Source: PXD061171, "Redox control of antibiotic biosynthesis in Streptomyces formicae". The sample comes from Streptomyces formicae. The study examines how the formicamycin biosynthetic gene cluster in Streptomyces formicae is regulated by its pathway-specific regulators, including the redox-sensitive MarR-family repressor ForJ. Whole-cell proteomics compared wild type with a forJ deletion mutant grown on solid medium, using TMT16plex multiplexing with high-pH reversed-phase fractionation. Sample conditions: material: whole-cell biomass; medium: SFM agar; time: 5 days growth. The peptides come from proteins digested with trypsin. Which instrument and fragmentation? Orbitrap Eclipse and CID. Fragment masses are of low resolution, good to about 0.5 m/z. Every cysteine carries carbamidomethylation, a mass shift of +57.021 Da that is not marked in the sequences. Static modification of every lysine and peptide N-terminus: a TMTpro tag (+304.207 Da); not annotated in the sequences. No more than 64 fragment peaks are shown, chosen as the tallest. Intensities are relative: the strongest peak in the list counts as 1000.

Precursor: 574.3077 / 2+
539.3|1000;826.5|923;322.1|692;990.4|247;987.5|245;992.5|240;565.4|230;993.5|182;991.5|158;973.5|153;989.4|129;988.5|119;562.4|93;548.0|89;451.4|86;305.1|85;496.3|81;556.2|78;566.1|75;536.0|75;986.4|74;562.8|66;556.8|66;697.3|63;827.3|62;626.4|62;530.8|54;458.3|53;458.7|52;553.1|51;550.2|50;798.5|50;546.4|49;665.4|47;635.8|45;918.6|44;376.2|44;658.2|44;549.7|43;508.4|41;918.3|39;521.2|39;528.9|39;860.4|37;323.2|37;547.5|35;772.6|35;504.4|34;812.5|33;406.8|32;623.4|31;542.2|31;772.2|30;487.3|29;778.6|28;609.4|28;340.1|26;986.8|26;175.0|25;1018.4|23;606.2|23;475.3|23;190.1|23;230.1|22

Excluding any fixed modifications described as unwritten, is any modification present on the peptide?
None to report.

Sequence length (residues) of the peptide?
7 residues in total.

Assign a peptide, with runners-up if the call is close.
AYSAEFR
Reliability: almost certain

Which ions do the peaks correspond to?
175.0 = y1, 305.1 = y2-NH3 or y5^2, 322.1 = y2, 376.2 = b1, 451.4 = y3, 521.2 = b2-H2O, 539.3 = b2, 565.4 = parent-H2O^2, 626.4 = b3, 697.3 = b4, 826.5 = b5, 827.3 = b5 isotope, 973.5 = b6

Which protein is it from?
Uncharacterized protein (KY5_3055c, A0A291Q9C2), residues 92 to 98.

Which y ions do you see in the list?
y1, y2 and y3.